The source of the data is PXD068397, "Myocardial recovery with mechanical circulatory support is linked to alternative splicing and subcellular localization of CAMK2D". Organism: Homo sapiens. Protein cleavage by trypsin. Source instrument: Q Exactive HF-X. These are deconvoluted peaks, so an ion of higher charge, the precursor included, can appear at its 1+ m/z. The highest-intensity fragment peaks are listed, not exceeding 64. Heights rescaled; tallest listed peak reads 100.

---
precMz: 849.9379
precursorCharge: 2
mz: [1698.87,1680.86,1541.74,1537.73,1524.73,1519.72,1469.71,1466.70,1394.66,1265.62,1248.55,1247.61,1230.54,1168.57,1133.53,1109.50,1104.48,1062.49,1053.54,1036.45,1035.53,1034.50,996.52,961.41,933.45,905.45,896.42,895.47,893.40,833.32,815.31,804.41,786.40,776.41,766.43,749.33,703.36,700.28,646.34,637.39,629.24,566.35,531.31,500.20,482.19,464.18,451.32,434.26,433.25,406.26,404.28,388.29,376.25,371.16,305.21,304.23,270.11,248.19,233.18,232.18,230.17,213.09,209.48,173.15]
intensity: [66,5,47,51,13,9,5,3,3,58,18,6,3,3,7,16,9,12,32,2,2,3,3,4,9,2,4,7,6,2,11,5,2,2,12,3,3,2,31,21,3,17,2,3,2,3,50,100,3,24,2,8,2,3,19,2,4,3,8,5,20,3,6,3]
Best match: (tmtpro)-EPDGTEEADK(tmtpro) (confidence 0.99)
PTMs: a TMTpro tag on the N-terminus and a TMTpro tag on K10 | Error: +0.4 ppm | Bond coverage: 9 of 9 | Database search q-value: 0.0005 | From protein: Myosin-7 (MYH7, P12883) | Residues: 374-383 | Species: Homo sapiens | Specificity: one end was not made by the enzyme
Fragment ions:
434.26  b1
1698.87  precursor
1265.62  y9
451.32  y1
1053.54  y7
646.34  b3
406.26  a1
637.39  y3
305.21  intact tag
1248.55  b9
566.35  y2
766.43  y4
1062.49  b7
933.45  b6
1133.53  b8
895.47  y5
1247.61  y9-H2O
804.41  b5
270.11  int(PDG)
500.20  int(PDGTE)
629.24  int(PDGTEE)
996.52  y6
1230.54  b9-H2O
703.36  b4
213.09  int(PD)
1034.50  a7
371.16  int(PDGT)
1168.57  y8
1035.53  y7-H2O
905.45  a6
776.41  a5
786.40  b5-H2O
531.31  b2